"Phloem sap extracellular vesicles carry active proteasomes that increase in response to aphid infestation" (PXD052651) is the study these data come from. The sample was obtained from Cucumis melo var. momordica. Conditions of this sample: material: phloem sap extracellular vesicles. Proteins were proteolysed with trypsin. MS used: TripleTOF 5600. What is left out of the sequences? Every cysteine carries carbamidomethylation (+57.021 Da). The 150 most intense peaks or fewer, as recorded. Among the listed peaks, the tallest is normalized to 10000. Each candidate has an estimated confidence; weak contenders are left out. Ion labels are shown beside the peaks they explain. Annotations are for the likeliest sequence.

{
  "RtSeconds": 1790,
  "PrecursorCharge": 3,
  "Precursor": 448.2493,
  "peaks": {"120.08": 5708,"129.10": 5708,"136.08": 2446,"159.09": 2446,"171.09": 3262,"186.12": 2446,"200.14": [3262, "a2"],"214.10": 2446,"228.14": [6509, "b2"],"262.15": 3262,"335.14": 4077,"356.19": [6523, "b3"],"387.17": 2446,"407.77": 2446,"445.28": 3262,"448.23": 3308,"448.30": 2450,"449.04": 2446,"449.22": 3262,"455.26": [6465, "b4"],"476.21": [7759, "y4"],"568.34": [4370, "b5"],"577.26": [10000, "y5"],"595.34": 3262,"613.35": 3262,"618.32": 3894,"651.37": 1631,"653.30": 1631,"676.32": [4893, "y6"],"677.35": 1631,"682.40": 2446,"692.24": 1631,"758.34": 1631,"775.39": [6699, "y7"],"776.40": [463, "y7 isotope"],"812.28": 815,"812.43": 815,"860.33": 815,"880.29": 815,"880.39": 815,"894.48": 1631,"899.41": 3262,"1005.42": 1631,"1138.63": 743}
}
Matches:
1) NIQVIVVTDGER (confidence 0.99)
Modified residues: none | Cleavages seen: 7 of 11 | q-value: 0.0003 | Stretches of unproven order: N1-I2, D9-R12